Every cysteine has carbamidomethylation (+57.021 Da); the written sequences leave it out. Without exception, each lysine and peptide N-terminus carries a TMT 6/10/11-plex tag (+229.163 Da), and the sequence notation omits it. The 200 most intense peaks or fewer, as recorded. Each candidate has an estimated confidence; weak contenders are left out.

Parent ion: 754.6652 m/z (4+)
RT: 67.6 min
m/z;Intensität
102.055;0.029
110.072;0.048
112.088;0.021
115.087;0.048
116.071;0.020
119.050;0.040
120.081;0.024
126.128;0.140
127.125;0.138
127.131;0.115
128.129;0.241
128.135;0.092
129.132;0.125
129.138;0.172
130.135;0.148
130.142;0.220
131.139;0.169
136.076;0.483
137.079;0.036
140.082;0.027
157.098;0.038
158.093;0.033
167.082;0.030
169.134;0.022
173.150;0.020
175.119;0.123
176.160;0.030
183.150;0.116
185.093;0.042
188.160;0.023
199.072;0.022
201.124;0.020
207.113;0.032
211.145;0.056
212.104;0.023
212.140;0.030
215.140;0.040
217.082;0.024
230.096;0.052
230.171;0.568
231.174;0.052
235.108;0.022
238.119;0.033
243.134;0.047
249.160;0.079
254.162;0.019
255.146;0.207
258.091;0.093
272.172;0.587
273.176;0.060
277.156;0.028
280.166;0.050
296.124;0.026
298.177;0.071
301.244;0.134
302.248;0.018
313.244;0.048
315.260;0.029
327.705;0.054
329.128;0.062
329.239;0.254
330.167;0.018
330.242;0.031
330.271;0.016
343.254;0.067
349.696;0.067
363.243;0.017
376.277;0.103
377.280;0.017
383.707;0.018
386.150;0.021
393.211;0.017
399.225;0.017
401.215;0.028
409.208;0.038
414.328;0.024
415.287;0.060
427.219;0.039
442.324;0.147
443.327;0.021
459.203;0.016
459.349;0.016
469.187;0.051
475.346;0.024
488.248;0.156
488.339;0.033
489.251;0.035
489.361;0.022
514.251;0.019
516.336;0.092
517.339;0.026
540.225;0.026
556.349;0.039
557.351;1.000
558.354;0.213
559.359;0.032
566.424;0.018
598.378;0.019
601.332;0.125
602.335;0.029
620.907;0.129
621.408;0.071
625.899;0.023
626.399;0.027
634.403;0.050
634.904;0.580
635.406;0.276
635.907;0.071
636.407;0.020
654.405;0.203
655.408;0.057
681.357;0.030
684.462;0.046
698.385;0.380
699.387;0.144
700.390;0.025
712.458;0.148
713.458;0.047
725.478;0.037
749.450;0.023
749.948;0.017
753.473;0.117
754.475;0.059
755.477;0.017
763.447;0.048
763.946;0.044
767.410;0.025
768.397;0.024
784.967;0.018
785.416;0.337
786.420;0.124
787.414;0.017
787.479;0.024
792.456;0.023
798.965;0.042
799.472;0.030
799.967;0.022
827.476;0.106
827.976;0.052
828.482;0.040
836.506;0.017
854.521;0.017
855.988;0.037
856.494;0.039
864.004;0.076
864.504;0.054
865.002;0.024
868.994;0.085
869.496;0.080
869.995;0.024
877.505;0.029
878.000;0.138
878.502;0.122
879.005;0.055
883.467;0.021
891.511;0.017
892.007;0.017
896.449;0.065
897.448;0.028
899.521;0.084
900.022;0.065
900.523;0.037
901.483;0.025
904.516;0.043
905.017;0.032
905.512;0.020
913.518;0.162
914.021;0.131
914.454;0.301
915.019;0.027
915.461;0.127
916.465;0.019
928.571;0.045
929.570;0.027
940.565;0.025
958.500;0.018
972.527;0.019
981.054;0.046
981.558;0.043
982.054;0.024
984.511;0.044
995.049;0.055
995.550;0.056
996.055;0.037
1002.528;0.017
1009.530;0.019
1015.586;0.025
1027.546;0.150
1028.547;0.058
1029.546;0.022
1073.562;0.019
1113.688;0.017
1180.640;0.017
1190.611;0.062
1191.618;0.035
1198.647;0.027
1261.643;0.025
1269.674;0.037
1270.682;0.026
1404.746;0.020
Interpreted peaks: {"175.119": "y1", "272.172": "y2", "401.215": "y3", "488.248": "y4", "601.332": "y5", "698.385": "y6", "349.696": "y6^2+", "785.416": "y7", "393.211": "y7^2+", "914.454": "y8", "1027.546": "y9", "1190.611": "y10", "1261.643": "y11", "329.239": "b1", "442.324": "b2", "557.351": "b3", "654.405": "b4", "854.521": "b6", "634.904": "b8^2+", "763.447": "b10^2+", "798.965": "b11^2+", "827.476": "b12^2+", "878.000": "b13^2+", "913.518": "b14^2+", "995.049": "b15^2+", "158.093": "y1-NH3", "254.162": "y2-H2O", "255.146": "y2-NH3", "681.357": "y6-NH3", "767.410": "y7-H2O", "768.397": "y7-NH3", "896.449": "y8-H2O", "1009.530": "y9-H2O", "836.506": "b6-H2O", "625.899": "b8-H2O^2+", "868.994": "b13-H2O^2+", "904.516": "b14-H2O^2+", "301.244": "a1", "414.328": "a2", "157.098": "internal SP-CO", "167.082": "internal SP-H2O", "183.150": "internal PL-CO", "185.093": "internal SP", "199.072": "internal ES-H2O", "201.124": "internal VT", "207.113": "internal AY-CO", "211.145": "internal PL", "215.140": "internal LE-CO", "217.082": "internal ES", "230.096": "internal PC-CO", "235.108": "internal AY", "243.134": "internal LE", "249.160": "internal YL-CO", "258.091": "internal PC", "277.156": "internal YL", "280.166": "internal PVT-H2O", "298.177": "internal PVT", "329.128": "internal PCA", "330.167": "internal LES", "386.150": "internal PCAG", "415.287": "internal GK", "427.219": "internal LESP", "516.336": "internal TGK", "712.458": "internal PVTGK", "102.055": "immonium E", "112.088": "immonium R-NH3", "136.076": "immonium Y", "230.171": "tag ion", "126.128": "reporter", "127.125": "reporter", "127.131": "reporter", "128.129": "reporter", "128.135": "reporter", "129.132": "reporter", "129.138": "reporter", "130.135": "reporter", "130.142": "reporter", "131.139": "reporter", "137.079": "immonium Y M+1", "231.174": "tag ion M+1", "273.176": "y2 M+1", "302.248": "a1 M+1", "330.242": "b1 M+1", "443.327": "b2 M+1", "489.251": "y4 M+1", "517.339": "internal TGK M+1", "558.354": "b3 M+1", "559.359": "b3 M+2", "602.335": "y5 M+1", "626.399": "b8-H2O^2+ M+1", "635.406": "b8^2+ M+1", "635.907": "b8^2+ M+2", "636.407": "b8^2+ M+3", "655.408": "b4 M+1", "699.387": "y6 M+1", "700.390": "y6 M+2", "713.458": "internal PVTGK M+1", "763.946": "b10^2+ M+1", "786.420": "y7 M+1", "799.472": "b11^2+ M+1", "799.967": "b11^2+ M+2", "827.976": "b12^2+ M+1", "828.482": "b12^2+ M+2", "869.496": "b13-H2O^2+ M+1", "869.995": "b13-H2O^2+ M+2", "878.502": "b13^2+ M+1", "879.005": "b13^2+ M+2", "897.448": "y8-H2O M+1", "905.017": "b14-H2O^2+ M+1", "905.512": "b14-H2O^2+ M+2", "914.021": "b14^2+ M+1", "915.461": "y8 M+1", "916.465": "y8 M+2", "995.550": "b15^2+ M+1", "996.055": "b15^2+ M+2", "1028.547": "y9 M+1", "1029.546": "y9 M+2", "1191.618": "y10 M+1"}
Plausible peptides:
#1 VIDPVTGKPCAGTAYLESPLSEPR: 99%
Theoretical neutral mass: 3014.6153 Da | Error: +5.4 ppm | Intensity explained: 81% | Cleavages seen: 20 of 23 | Source protein: Small ribosomal subunit protein uS17m (Mrps17, Q9CQE3) | Species: Mus musculus | Order not shown by the fragments: V5-T6, G7-K8, P9-C10

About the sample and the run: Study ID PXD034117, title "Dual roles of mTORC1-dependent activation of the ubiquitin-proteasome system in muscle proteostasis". The sample originates from Mus musculus. Sample details: material: skeletal muscle. The peptides come from proteins digested with trypsin. Acquired on Q Exactive HF.